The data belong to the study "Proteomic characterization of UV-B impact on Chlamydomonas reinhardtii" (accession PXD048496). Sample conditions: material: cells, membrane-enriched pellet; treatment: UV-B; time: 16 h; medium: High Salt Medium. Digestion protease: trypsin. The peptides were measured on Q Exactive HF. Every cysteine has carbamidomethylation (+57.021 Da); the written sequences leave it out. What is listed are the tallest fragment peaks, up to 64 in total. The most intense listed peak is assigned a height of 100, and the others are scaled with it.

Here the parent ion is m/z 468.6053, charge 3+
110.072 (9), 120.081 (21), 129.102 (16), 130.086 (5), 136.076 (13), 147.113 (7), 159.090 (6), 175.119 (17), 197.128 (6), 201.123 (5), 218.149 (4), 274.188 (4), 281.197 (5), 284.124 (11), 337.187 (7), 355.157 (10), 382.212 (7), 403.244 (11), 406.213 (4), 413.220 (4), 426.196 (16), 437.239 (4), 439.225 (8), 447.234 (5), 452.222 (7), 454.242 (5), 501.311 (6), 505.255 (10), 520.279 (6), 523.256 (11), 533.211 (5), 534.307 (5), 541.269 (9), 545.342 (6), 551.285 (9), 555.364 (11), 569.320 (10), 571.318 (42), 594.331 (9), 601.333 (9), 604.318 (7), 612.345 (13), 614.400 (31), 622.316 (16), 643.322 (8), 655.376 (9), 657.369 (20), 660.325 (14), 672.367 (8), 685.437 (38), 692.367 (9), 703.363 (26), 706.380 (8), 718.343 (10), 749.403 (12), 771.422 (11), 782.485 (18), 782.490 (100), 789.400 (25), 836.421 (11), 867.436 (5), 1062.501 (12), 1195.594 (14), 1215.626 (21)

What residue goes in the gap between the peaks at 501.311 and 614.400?
They sit 113.089 apart, and that matches leucine or isoleucine (L/I) (residue mass 113.084).

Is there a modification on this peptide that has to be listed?
No, there is none to report.

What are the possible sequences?
APADAPVPALTRPK, probability 99%

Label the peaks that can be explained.
147.113 (y1), 501.311 (y4), 614.400 (y5), 685.437 (y6), 782.490 (y7), 355.157 (b4), 426.196 (b5), 523.256 (b6), 622.316 (b7), 129.102 (y1-H2O), 130.086 (y1-NH3), 604.318 (b7-H2O), 284.124 (PAD internal), 551.285 (PADAPV internal)

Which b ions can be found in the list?
b4, b5, b6 and b7.

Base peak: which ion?
m/z 782.490 is y7: the last 7 residues (PALTRPK), charge 1+.